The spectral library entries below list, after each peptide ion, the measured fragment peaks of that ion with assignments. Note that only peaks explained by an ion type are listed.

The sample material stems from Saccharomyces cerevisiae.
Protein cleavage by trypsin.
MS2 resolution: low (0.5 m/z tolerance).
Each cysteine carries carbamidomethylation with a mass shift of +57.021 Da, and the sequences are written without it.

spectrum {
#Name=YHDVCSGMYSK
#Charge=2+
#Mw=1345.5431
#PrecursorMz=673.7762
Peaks
273.2 0.09 = a2
301.2 1.00 = b2
397.3 0.11 = y3
416.2 0.29 = b3
511.3 0.08 = y4-NH3
515.3 0.26 = b4
516.3 0.10 = b4 M+1
592.3 0.23 = y10 2+
664.8 0.42 = prec-H2O 2+
832.4 0.15 = y7
932.4 0.07 = b8-H2O
950.4 0.13 = b8
1046.5 0.40 = y9
1047.5 0.12 = y9 M+1
}
Estimated confidence: 0.99

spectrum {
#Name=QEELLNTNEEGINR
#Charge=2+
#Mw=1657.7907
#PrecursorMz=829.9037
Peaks
241.1 0.09 = b2-NH3
289.2 0.10 = y2
387.2 0.68 = b3
388.2 0.26 = b3 M+1
459.3 0.26 = y4
482.3 0.19 = b4-H2O
483.2 0.74 = b4-NH3
484.3 0.17 = b4-NH3 M+1
500.3 0.38 = b4
585.4 0.22 = a5
588.3 0.43 = y5
596.3 0.54 = b5-NH3
613.4 0.50 = b5
614.4 0.27 = b5 M+1
636.9 0.19 = y11 2+
692.4 0.14 = y12-H2O 2+
710.4 0.22 = b6-NH3
811.4 0.24 = b7-NH3
813.4 0.43 = y7-H2O
820.9 1.00 = prec-H2O 2+
932.5 0.35 = y8
933.5 0.17 = y8 M+1
1029.5 0.09 = y9-NH3
1046.5 0.65 = y9
1047.5 0.53 = y9 M+1
1159.6 0.14 = y10
1160.6 0.08 = y10 M+1
}
Estimated confidence: 0.99